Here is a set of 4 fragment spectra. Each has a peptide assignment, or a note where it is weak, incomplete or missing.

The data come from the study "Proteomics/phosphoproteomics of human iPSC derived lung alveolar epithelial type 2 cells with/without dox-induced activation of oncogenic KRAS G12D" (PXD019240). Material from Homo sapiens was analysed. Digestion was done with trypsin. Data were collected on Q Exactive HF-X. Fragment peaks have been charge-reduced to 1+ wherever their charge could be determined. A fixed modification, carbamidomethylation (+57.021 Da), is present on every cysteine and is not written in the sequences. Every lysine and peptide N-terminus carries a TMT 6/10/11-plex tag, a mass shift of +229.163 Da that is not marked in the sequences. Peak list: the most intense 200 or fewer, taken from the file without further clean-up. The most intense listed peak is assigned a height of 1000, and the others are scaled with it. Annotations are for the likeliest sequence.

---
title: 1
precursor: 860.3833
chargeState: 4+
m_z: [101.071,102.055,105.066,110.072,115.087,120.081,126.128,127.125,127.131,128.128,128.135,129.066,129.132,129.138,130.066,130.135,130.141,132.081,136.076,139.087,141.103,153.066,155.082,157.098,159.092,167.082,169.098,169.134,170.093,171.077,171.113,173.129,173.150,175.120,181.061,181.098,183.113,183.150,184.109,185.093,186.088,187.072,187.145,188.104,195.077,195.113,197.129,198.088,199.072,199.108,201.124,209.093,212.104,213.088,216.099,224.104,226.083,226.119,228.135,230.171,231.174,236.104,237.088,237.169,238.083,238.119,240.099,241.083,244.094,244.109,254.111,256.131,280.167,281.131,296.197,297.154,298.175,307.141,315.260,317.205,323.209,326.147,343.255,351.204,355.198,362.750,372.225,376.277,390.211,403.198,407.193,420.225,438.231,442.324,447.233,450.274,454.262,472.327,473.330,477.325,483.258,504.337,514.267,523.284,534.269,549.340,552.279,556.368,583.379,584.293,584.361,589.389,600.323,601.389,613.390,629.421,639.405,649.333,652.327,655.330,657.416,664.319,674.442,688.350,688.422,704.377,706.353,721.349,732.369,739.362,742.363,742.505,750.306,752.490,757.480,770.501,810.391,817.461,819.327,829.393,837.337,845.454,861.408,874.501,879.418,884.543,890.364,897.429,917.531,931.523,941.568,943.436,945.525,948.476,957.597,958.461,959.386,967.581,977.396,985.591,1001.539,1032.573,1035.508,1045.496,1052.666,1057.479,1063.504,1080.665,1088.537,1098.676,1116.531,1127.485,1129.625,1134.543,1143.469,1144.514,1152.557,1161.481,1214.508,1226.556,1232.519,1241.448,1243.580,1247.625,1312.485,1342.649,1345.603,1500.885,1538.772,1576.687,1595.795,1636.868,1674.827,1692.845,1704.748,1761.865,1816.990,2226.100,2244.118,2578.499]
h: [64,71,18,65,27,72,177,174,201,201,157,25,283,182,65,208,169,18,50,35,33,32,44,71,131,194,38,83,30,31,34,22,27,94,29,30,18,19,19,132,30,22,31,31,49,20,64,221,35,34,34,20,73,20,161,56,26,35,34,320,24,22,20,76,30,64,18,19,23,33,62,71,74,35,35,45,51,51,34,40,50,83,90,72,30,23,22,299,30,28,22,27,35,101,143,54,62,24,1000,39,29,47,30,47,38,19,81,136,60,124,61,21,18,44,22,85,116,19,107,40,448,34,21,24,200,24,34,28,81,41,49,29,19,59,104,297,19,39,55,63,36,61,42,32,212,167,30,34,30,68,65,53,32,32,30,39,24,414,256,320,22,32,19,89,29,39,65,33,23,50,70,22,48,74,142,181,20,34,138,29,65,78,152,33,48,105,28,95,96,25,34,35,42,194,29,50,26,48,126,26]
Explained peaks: y1 +K at 376.277 | y2 +P at 473.330 | y2++ at 237.169 | y3 +Q at 601.389 | y4 +S at 688.422 | y5 +W at 874.501 | y6 +G at 931.523 | y7 +T at 1032.573 | y8 +P at 1129.625 | b1 +S at 317.205 | b2 +H at 454.262 | b4 +S(ph)E at 750.306 | b5 +S at 837.337 | y3-H2O at 583.379 | y3-NH3 at 584.361 | y13-H3PO4 at 1636.868 | b3-H3PO4 at 523.284 | b4-H3PO4 at 652.327 | b5-H3PO4 at 739.362 | b5-H2O at 819.327 | b6-H3PO4 at 810.391 | b6-H2O at 890.364 | b7-H3PO4 at 977.396 | b9-H3PO4 at 1161.481 | b9-H2O at 1241.448 | b10-H3PO4 at 1232.519 | b10-H2O at 1312.485 | b11-H3PO4 at 1345.603 | int. PSA-H2O at 238.119 | int. PSA at 256.131 | int. PNN at 326.147 | Imm-Q at 101.071 | Imm-E at 102.055 | Imm-H at 110.072 | Imm-W at 159.092 | tag ion at 230.171 | reporter at 126.128 | reporter at 127.125 | reporter at 127.131 | reporter at 128.128 | reporter at 128.135 | reporter at 129.132 | reporter at 129.138 | reporter at 130.135 | reporter at 130.141 | tag ion M+1 at 231.174
Hits: {"SHS(ph)ESAS(ph)PSALSSSPNNLS(ph)PTGWSQPK": "uncertain", "SHS(ph)ESAS(ph)PSALSSS(ph)PNNLSPTGWSQPK": "outside chance", "SHS(ph)ESAS(ph)PSALS(ph)SSPNNLSPTGWSQPK": "outside chance", "SHS(ph)ESAS(ph)PSALSS(ph)SPNNLSPTGWSQPK": "outside chance"}
Species: Homo sapiens
Neutral mass: 3437.504 Da

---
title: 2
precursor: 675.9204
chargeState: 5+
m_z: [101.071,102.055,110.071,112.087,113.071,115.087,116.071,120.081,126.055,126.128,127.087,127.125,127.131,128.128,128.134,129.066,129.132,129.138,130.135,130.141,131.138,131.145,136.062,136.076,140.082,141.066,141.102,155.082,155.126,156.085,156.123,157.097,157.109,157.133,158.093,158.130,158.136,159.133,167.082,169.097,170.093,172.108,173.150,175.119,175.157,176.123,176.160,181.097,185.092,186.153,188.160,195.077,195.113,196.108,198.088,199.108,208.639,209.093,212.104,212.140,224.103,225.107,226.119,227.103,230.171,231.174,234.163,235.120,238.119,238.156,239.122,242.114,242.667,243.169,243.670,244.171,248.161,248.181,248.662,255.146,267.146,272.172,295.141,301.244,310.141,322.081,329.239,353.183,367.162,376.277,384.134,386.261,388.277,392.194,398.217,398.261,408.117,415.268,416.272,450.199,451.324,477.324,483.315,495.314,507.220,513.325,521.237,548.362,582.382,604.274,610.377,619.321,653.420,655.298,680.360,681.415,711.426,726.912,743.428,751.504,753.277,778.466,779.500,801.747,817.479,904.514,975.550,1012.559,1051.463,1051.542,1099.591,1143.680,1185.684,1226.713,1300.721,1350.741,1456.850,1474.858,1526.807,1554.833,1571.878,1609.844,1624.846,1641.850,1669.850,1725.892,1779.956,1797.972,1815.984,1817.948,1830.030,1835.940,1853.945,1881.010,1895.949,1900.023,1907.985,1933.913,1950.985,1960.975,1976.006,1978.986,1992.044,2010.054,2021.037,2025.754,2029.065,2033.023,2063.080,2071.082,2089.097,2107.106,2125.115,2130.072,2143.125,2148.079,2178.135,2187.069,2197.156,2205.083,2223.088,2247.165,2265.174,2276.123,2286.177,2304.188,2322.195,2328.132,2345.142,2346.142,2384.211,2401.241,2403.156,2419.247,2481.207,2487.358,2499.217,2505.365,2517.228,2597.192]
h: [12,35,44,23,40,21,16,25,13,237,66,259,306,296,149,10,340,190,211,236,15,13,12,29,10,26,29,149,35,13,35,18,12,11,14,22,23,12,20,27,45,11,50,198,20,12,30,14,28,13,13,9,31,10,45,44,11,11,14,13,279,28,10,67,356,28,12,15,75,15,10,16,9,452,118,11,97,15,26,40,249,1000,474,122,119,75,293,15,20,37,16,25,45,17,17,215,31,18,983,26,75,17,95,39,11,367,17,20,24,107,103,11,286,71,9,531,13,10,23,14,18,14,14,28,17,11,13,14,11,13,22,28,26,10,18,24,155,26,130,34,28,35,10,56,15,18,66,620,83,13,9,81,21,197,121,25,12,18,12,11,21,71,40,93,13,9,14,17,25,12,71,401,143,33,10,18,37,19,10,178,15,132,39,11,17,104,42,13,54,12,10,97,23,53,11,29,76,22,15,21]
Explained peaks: y1 +R at 175.119 | y2 +P at 272.172 | y6 at 753.277 | y9 +KSK at 1554.833 | y10 +D at 1669.850 | y12 +PE at 1895.949 | b1 +V at 329.239 | b2 +S at 416.272 | b3 +P at 513.325 | b4 +P at 610.377 | b5 +A at 681.415 | b6 +P at 778.466 | y1-H2O at 157.109 | y1-NH3 at 158.093 | y2-NH3 at 255.146 | y4-H3PO4 at 398.217 | y6-H3PO4 at 655.298 | y7-H3PO4 at 1012.559 | y8-H3PO4 at 1099.591 | y9-H3PO4 at 1456.850 | y10-H3PO4 at 1571.878 | y12-H3PO4 at 1797.972 | y13-H3PO4 at 1978.986 | y15-H3PO4 at 2205.083 | y16-H3PO4 at 2276.123 | y19-H3PO4 at 2597.192 | b2-H2O at 398.261 | b3-H2O at 495.314 | b7-H2O at 817.479 | b8-H3PO4 at 904.514 | b9-H3PO4 at 975.550 | a1 at 301.244 | a2 at 388.277 | a4 at 582.382 | a5 at 653.420 | int. PG-CO at 127.087 | int. PA-CO at 141.102 | int. PG at 155.082 | int. SP-CO at 157.097 | int. SP-H2O at 167.082 | int. PA at 169.097 | int. SP at 185.092 | int. PP at 195.113 | int. PE-CO at 199.108 | int. PE-H2O at 209.093 | int. APG at 226.119 | int. PE at 227.103 | int. PGS(ph) at 322.081 | int. SPPA at 353.183 | int. PET(ph) at 408.117 | int. PEDKSK at 1143.680 | Imm-E at 102.055 | Imm-R-NH3 at 112.087 | tag ion at 230.171 | reporter at 126.128 | reporter at 127.125 | reporter at 127.131 | reporter at 128.128 | reporter at 128.134 | reporter at 129.132 | reporter at 129.138 | reporter at 130.135 | reporter at 130.141 | reporter at 131.138 | reporter at 131.145 | int. PG M+1 at 156.085 | y1 M+1 at 176.123 | tag ion M+1 at 231.174
Hits: {"VSPPAPGS(ph)APET(ph)PEDKSKPCGS(ph)PR": "probable"}
Modified residues: phosphorylation on S8, phosphorylation on T12 and phosphorylation on S22
Error: +0.8 ppm
Species: Homo sapiens
Neutral mass: 3374.566 Da
Order not fixed by the main ion series: G7-T12, P13-E14, K16-K18, P19-S22

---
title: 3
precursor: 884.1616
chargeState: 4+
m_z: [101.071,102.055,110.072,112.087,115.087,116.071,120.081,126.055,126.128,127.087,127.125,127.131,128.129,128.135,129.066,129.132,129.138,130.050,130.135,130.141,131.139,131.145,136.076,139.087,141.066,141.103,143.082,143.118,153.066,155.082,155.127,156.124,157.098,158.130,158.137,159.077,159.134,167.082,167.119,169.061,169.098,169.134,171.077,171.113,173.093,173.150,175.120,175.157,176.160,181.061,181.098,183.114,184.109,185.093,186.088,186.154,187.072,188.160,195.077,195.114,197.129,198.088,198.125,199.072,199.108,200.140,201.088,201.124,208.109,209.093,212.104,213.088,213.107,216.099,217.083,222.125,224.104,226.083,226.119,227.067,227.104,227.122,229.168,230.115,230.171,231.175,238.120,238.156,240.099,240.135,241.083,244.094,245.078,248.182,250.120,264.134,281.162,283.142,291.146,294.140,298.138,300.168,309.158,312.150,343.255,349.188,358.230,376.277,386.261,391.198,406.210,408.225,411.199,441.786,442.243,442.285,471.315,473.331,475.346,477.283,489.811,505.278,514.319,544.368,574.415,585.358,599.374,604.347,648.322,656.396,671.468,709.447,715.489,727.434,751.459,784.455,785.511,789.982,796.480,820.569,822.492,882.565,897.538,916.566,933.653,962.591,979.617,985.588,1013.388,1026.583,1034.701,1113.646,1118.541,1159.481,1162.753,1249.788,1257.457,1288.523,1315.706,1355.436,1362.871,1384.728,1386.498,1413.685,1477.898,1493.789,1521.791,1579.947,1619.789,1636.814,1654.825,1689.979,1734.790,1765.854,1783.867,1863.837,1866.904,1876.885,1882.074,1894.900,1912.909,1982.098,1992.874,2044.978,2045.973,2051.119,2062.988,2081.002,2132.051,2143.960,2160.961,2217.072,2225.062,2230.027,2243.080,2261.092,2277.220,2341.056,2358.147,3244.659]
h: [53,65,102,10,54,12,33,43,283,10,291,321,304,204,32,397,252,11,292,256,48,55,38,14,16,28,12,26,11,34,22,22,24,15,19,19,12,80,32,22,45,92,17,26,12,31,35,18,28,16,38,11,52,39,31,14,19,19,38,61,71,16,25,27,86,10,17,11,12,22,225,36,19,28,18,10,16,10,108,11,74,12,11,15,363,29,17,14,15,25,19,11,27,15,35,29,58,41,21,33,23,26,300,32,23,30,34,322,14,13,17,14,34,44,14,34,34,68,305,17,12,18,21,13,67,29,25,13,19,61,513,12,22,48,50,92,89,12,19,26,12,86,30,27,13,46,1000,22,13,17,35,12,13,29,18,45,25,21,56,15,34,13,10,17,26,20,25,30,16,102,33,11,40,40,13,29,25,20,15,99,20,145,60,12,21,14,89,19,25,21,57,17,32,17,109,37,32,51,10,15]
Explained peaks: y1 +K at 376.277 | y2 +V at 475.346 | y3 +V at 574.415 | y4 +P at 671.468 | y5 +N at 785.511 | y6++ +P at 441.786 | y7 +P at 979.617 | b1 +Q at 358.230 | b2 +K at 715.489 | b4 +SN at 916.566 | b8 at 1413.685 | y7-NH3 at 962.591 | b5-H3PO4 at 985.588 | b6-H3PO4 at 1113.646 | b8-H3PO4 at 1315.706 | b11-H3PO4 at 1734.790 | b12-H3PO4 at 1863.837 | b13-H3PO4 at 1992.874 | int. PPN at 309.158 | int. PPNP at 406.210 | int. PNPV at 408.225 | int. PPNPV at 505.278 | int. PPNPVV at 604.347 | Imm-Q at 101.071 | Imm-E at 102.055 | Imm-H at 110.072 | tag ion at 230.171 | reporter at 126.128 | reporter at 127.125 | reporter at 127.131 | reporter at 128.129 | reporter at 128.135 | reporter at 129.132 | reporter at 129.138 | reporter at 130.135 | reporter at 130.141 | reporter at 131.139 | reporter at 131.145 | tag ion M+1 at 231.175 | y6++ M+1 at 442.285
Hits: {"QKSNS(ph)QSDS(ph)HDEEVS(ph)PTPPNPVVK": "uncertain", "QKSNSQS(ph)DS(ph)HDEEVS(ph)PTPPNPVVK": "outside chance", "QKSNS(ph)QSDS(ph)HDEEVSPT(ph)PPNPVVK": "outside chance"}
Species: Homo sapiens
Neutral mass: 3532.617 Da

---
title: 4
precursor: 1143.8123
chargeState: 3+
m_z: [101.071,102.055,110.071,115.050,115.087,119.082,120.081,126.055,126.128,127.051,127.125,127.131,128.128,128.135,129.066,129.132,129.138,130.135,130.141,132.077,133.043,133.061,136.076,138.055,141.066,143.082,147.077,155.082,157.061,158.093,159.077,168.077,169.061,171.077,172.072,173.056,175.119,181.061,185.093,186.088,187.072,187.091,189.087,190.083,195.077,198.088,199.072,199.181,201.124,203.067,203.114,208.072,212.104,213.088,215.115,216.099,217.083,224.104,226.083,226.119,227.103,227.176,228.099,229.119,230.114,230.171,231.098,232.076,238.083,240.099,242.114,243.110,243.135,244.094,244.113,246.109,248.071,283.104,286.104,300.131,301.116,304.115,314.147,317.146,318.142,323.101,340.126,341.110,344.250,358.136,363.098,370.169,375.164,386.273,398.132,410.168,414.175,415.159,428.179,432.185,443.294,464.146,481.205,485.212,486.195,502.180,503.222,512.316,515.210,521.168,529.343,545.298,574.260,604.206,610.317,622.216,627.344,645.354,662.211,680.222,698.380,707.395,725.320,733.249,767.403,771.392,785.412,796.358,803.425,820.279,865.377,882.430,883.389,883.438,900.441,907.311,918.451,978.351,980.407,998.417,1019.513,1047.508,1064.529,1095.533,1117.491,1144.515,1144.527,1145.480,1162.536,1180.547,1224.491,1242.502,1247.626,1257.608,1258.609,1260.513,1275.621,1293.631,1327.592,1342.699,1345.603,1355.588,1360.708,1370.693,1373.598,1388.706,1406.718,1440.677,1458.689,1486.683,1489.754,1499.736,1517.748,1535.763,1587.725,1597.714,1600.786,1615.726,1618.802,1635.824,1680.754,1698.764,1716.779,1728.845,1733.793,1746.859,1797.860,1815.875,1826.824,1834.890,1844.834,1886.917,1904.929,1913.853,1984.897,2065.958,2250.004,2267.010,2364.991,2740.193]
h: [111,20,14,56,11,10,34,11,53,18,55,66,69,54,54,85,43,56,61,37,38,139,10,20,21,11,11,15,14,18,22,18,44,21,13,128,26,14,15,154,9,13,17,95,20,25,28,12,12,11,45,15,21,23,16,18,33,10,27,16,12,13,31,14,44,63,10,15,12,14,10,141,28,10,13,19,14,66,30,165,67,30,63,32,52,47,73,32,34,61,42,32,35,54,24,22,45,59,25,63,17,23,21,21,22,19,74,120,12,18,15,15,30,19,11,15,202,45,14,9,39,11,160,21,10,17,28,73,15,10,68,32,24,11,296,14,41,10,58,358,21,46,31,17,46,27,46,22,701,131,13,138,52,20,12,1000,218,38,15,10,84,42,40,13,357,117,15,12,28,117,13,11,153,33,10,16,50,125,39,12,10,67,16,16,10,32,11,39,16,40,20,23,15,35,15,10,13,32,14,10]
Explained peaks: y1 +N at 133.061 | y2 +G at 190.083 | y3 +Q at 318.142 | y4 +G at 375.164 | y5 +G at 432.185 | y6 +A at 503.222 | y7 +A at 574.260 | b1 +R at 386.273 | b2 +G at 443.294 | b4 +S(ph)D at 725.320 | b5 +A at 796.358 | b6 +S at 883.389 | b7 +D at 998.417 | b8 +F at 1145.480 | b9 +D at 1260.513 | b10 +L at 1373.598 | b11 +L at 1486.683 | b12 +E at 1615.726 | b13 +T at 1716.779 | b14 +Q at 1844.834 | b19 at 2364.991 | y1-H2O at 115.050 | y2-H2O at 172.072 | y2-NH3 at 173.056 | y3-H2O at 300.131 | y3-NH3 at 301.116 | y4-NH3 at 358.136 | y5-NH3 at 415.159 | y6-NH3 at 486.195 | b3-H3PO4 at 512.316 | b4-H3PO4 at 627.344 | b5-H3PO4 at 698.380 | b6-H3PO4 at 785.412 | b6-H2O at 865.377 | b7-H3PO4 at 900.441 | b7-H2O at 980.407 | b8-H3PO4 at 1047.508 | b9-H3PO4 at 1162.536 | b9-H2O at 1242.502 | b10-H3PO4 at 1275.621 | b10-H2O at 1355.588 | b11-H3PO4 at 1388.706 | b12-H3PO4 at 1517.748 | b12-H2O at 1597.714 | b13-H3PO4 at 1618.802 | b13-H2O at 1698.764 | b14-H3PO4 at 1746.859 | b14-H2O at 1826.824 | b15-H2O at 1913.853 | b16-H3PO4 at 1904.929 | b16-H2O at 1984.897 | b19-H3PO4 at 2267.010 | a8 at 1117.491 | a10 at 1345.603 | a11 at 1458.689 | a12 at 1587.725 | int. AA-CO at 115.087 | int. AG at 129.066 | int. AS-H2O at 141.066 | int. AA at 143.082 | int. GQ-CO at 158.093 | int. AS at 159.077 | int. TS-H2O at 171.077 | int. GQ at 186.088 | int. DA at 187.072 | int. TS at 189.087 | int. QS-H2O at 198.088 | int. DT-H2O at 199.072 | int. LL-CO at 199.181 | int. DL-CO at 201.124 | int. SD at 203.067 | int. TQ-H2O at 212.104 | int. ET-H2O at 213.088 | int. QS at 216.099 | int. DT at 217.083 | int. LL at 227.176 | int. SSA-H2O at 228.099 | int. DL at 229.119 | int. TQ at 230.114 | int. ET at 231.098 | int. AC at 232.076 | int. GGQ at 243.110 | int. LE at 243.135 | int. SSA at 246.109 | int. CS at 248.071 | int. SDT-H2O at 286.104 | int. SDT at 304.115 | int. AGGQ at 314.147 | int. TQS at 317.146 | int. CSD at 363.098 | int. CSDT at 464.146 | Imm-Q at 101.071 | Imm-E at 102.055 | Imm-F at 120.081 | Imm-C(cam) at 133.043 | tag ion at 230.171 | reporter at 126.128 | reporter at 127.125 | reporter at 127.131 | reporter at 128.128 | reporter at 128.135 | reporter at 129.132 | reporter at 129.138 | reporter at 130.135 | reporter at 130.141 | int. GQ M+1 at 187.091 | int. GGQ M+1 at 244.113
Hits: {"RGS(ph)DASDFDLLETQSACSDTSESSAAGGQGN": "secure"}
Modified residues: phosphorylation on S3
Error: +0.0 ppm
Species: Homo sapiens
Neutral mass: 3428.415 Da
Order not fixed by the main ion series: S3-D4, S15-D19, T20-S24